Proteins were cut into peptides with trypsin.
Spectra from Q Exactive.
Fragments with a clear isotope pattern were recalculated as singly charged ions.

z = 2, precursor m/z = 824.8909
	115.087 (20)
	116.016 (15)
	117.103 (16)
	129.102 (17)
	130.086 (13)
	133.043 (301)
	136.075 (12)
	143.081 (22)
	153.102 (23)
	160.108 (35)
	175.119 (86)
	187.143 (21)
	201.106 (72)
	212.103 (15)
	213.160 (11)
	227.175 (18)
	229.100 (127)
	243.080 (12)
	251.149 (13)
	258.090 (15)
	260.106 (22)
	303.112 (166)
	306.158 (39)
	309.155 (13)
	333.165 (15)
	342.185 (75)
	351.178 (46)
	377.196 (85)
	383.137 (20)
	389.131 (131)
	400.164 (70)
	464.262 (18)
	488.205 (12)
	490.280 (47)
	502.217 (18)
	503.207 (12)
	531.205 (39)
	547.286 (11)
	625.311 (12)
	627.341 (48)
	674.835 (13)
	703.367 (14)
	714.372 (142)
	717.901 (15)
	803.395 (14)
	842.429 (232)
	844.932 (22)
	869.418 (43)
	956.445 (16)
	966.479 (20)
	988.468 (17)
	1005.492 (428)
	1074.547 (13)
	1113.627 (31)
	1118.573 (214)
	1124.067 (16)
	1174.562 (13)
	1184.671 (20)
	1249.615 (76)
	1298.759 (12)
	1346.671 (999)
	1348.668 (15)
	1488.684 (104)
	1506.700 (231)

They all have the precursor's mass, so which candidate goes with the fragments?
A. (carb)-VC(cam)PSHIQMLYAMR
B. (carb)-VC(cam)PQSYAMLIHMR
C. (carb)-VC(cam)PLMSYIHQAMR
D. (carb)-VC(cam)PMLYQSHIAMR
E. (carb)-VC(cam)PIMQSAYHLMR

D, (carb)-VC(cam)PMLYQSHIAMR.

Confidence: 85%
Peak assignments:
m/z 1346.67: y11
m/z 1005.49: y8
m/z 133.04: immonium C(cam)
m/z 842.43: y7
m/z 1506.70: y12
m/z 1118.57: y9
m/z 303.11: b2
m/z 714.37: y6
m/z 389.13: int C(cam)PM
m/z 229.10: int PM
m/z 1488.68: y12-H2O
m/z 175.12: y1
m/z 377.20: y3
m/z 1249.62: y10
m/z 342.19: int PML
m/z 201.11: int PM-CO
m/z 400.16: b3
m/z 627.34: y5
m/z 490.28: y4
m/z 306.16: y2
m/z 531.21: b4
m/z 143.08: b1
m/z 115.09: a1
m/z 502.22: int C(cam)PML
m/z 988.47: y8-NH3
m/z 258.09: int C(cam)P
m/z 251.15: int HI
m/z 136.08: immonium Y
m/z 503.21: a4
m/z 625.31: y10 2+